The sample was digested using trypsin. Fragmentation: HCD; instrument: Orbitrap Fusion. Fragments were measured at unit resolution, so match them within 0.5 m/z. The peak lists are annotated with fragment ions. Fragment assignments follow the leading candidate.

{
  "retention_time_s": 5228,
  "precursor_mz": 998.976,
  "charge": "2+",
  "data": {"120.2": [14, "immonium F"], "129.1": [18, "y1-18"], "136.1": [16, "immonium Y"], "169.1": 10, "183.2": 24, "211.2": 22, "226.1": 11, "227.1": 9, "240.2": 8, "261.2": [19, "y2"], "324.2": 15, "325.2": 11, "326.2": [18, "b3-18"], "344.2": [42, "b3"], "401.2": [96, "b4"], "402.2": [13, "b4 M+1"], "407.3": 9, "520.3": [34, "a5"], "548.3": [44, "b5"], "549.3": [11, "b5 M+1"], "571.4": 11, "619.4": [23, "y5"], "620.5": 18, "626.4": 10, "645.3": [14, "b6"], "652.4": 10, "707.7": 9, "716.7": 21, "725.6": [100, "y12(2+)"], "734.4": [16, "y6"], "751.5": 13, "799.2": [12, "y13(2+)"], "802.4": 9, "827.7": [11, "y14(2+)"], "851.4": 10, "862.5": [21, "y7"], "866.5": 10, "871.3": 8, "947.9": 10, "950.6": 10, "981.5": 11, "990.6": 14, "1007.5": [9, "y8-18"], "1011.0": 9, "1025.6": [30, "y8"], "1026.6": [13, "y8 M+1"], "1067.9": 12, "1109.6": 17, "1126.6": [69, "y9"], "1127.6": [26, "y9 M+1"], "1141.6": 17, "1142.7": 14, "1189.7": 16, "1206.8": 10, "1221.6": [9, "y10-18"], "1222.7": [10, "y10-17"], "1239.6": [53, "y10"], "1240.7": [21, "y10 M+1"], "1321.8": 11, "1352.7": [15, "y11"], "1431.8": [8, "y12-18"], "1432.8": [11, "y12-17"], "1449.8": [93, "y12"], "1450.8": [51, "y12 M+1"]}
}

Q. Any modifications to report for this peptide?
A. Yes, modified as follows: cyclisation to pyroglutamate on the N-terminus.

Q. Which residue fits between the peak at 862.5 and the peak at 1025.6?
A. They sit 163.1 apart, and that matches tyrosine (Y) (residue mass 163.1).

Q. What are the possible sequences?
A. {"[Gln->pyro-Glu]-QTMGFPLLTYQDRSDNK": "99%"}